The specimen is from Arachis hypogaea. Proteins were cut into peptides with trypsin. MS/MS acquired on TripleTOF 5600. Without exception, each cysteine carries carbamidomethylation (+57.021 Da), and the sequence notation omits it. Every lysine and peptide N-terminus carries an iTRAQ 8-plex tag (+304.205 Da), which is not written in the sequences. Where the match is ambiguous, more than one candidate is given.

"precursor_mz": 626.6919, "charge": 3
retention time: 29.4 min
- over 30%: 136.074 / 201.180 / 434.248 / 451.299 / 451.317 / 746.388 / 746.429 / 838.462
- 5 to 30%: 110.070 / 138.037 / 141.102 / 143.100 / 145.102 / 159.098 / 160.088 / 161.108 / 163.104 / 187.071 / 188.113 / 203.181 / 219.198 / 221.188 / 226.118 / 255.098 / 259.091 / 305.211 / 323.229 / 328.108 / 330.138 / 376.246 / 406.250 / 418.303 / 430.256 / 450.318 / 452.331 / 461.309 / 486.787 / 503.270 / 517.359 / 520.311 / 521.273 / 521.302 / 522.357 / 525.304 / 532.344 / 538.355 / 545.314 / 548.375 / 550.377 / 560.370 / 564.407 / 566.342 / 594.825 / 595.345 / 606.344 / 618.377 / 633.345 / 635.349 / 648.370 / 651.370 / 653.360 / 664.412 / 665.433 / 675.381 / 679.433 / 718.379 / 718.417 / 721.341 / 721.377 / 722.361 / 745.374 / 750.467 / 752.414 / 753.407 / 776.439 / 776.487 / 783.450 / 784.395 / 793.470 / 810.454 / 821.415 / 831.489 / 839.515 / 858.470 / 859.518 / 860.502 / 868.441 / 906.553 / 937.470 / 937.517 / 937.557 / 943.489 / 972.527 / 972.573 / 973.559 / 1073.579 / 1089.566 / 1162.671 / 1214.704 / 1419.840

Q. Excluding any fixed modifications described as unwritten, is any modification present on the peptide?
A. The answer is no.

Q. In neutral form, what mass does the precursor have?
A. It is 1877.054 Da, since (m/z − 1.00728) × 3 gives that value.

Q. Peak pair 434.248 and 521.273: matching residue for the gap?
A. A difference of 87.025 is observed; it matches serine (S), residue mass 87.032.

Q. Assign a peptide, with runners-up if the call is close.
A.
1. ESPQLLLENVK 0.99

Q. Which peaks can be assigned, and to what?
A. 451.317 -> y1; 550.377 -> y2; 664.412 -> y3; 793.470 -> y4; 906.553 -> y5; 679.433 -> y9++; 434.248 -> b1; 521.273 -> b2; 746.388 -> b4; 972.573 -> b6; 1214.704 -> b8; 776.439 -> y4-NH3; 503.270 -> b2-H2O; 406.250 -> a1; 305.211 -> whole tag

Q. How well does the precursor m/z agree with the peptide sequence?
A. From the calculated m/z, 626.7101, an error of -29.0 ppm follows.

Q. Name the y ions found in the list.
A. y1, y2, y3, y4, y5 and y9.